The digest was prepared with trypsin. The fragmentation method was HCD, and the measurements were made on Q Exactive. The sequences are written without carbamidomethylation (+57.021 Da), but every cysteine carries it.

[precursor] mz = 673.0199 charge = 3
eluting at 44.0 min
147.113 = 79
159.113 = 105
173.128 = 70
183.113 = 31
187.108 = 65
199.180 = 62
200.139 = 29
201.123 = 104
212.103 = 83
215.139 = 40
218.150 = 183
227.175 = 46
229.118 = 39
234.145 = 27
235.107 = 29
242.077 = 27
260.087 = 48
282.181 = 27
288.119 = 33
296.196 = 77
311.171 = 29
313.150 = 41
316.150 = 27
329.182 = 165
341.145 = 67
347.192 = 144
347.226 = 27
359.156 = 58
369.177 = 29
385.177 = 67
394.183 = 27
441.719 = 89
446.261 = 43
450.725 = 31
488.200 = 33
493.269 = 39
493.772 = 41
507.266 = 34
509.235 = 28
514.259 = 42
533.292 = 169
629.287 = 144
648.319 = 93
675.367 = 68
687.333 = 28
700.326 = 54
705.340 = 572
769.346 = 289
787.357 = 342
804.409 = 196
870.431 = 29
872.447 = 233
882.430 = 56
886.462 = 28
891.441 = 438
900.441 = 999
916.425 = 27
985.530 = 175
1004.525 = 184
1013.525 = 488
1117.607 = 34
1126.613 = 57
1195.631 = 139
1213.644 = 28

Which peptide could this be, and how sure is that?
DRIEDASLILSVGDSVEAK (99%)

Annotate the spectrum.
147.11 y1 | 159.11 internal-SV-CO | 187.11 internal-SV | 199.18 internal-LI-CO | 200.14 y2-H2O | 201.12 y2-NH3 | 218.15 y2 | 227.18 internal-LI | 229.12 internal-VE | 242.08 internal-GDS-H2O | 260.09 internal-GDS | 316.15 y6-NH3(2+) | 329.18 y3-H2O | 347.19 y3 | 359.16 internal-SVGD | 385.18 b7-H2O(2+) | 394.18 b7(2+) | 441.72 b8-H2O(2+) | 446.26 y4 | 450.73 b8(2+) | 507.27 b9(2+) | 514.26 b4 | 533.29 y5 | 629.29 b5 | 648.32 y6 | 687.33 y7-H2O | 700.33 b6 | 705.34 y7 | 769.35 b7-H2O | 787.36 b7 | 804.41 y8 | 872.45 a8 | 882.43 b8-H2O | 891.44 y9 | 900.44 b8 | 985.53 a9 | 1004.53 y10 | 1013.53 b9 | 1117.61 y11 | 1126.61 b10 | 1195.63 b11-H2O | 1213.64 b11

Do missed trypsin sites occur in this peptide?
Missed after R2; count 1.

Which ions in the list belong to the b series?
b4, b5, b6, b7, b8, b9, b10 and b11.

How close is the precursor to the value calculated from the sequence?
The theoretical m/z is 673.0198, which gives an error of +0.2 ppm.

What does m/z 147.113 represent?
Peak m/z 147.113 -> y1: the last residue (K), charge 1+.